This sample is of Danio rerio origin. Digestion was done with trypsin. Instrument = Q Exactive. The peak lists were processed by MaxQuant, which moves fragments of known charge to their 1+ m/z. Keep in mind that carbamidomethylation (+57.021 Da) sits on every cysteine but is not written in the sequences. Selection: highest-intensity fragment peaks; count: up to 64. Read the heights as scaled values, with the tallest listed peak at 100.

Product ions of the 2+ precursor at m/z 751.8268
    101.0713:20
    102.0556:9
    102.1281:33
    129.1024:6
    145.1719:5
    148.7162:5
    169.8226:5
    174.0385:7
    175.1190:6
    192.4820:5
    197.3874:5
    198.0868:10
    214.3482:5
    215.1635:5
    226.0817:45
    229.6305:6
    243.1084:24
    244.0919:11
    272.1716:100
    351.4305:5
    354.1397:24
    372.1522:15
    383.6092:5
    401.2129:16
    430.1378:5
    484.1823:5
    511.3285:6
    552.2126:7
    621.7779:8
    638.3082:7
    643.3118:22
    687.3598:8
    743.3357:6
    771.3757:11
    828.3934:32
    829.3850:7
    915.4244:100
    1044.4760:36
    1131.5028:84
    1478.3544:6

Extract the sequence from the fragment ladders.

Precursor m/z 751.8268, charge 2+, neutral mass 1501.639 Da.

The y ions, taken from the C-terminus, build up from water plus a proton (19.018):
y1 175.1190: +156.1012 = R
y2 272.1716: +97.0526 = P
y3 401.2129: +129.0413 = E
y5 643.3118: +242.0989 = a gap that could be N + Q
y6 771.3757: +128.0639 = Q
y7 828.3934: +57.0177 = G
y8 915.4244: +87.0310 = S
y9 1044.4760: +129.0516 = E
y10 1131.5028: +87.0268 = S
Whole peptide (MH+) minus the last y ion: 371.14 = a gap of unknown composition

With a proton (1.007) as the starting point, the b ladder from the N-terminus reads:
b2 244.0919: +243.0846 = a gap that could be D + Q, or E + N, or G + W
b3 372.1522: +128.0603 = Q

Putting the steps together: [243.0846]QSESGQ[242.0989]EPR. This is not a full sequence.

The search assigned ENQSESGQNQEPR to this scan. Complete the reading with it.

243.0846: EN, 243.086 by calculation
242.0989: NQ, 242.102 by calculation
Total: 1501.639 Da calculated, 1501.639 Da from the precursor.

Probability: 99%
Fragment matches:
mz,ion
272.1716,y2
915.4244,y8
1131.5028,y10
226.0817,b2-18
1044.4760,y9
828.3934,y7
243.1084,NQ internal
354.1397,b3-18
643.3118,y5
101.0713,imm(Q)
401.2129,y3
372.1522,b3
244.0919,b2
771.3757,y6
102.0556,a1
621.7779,y11-17^2
175.1190,y1